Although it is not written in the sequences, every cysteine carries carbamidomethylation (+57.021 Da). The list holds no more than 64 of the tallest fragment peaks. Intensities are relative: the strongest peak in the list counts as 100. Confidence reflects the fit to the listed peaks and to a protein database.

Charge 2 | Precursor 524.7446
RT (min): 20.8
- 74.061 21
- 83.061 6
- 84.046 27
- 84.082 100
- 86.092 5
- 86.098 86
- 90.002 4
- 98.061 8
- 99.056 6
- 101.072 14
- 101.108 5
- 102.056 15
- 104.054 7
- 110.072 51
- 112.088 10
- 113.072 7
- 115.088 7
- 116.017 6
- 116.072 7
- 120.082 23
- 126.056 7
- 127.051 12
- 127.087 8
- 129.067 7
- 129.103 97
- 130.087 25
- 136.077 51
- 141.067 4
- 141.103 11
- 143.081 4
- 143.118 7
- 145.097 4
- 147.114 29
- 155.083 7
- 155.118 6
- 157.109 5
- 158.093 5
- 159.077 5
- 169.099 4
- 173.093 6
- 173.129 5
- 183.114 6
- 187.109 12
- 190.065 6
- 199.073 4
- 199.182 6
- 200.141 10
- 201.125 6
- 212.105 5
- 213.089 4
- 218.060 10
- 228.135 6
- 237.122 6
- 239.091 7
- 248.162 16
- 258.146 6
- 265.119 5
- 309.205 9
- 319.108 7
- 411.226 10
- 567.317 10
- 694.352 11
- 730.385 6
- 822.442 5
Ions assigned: 84.082 imm K-NH3, 129.103 y1-H2O, 136.077 imm Y, 147.114 y1, 130.087 y1-NH3, 74.061 imm T, 248.162 y2, 411.226 y3, 218.060 b2, 567.317 y5, 319.108 b3, 190.065 a2, 730.385 y6, 101.108 imm K
Putative IDs: {"CGTYGVYTK": 0.99}
Chemical formula: C46H69N11O15S | Calculated monoisotopic mass: 1047.4695 Da | Precursor mass error: +4.9 ppm | Share of listed intensity explained: 44% | Bonds covered: 6 of 8 | Protein: Complement C1s-1 subcomponent (C1s1, Q8CG14) | Position in protein: 659-667 | Observed mass: 1047.475 Da | Order not fixed by the main ion series: C1-G2, G5-V6

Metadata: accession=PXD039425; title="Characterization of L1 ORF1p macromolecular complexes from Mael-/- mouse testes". Species: Mus musculus. Conditions of this sample: strain: C57BL/6; material: testis extract; genotype: Mael knockout; time: 3 months of age; treatment: anti-ORF1p immunoprecipitation; rnase treatment: none. Digestion was done with trypsin. Mass spectrometer Q Exactive, fragmentation HCD.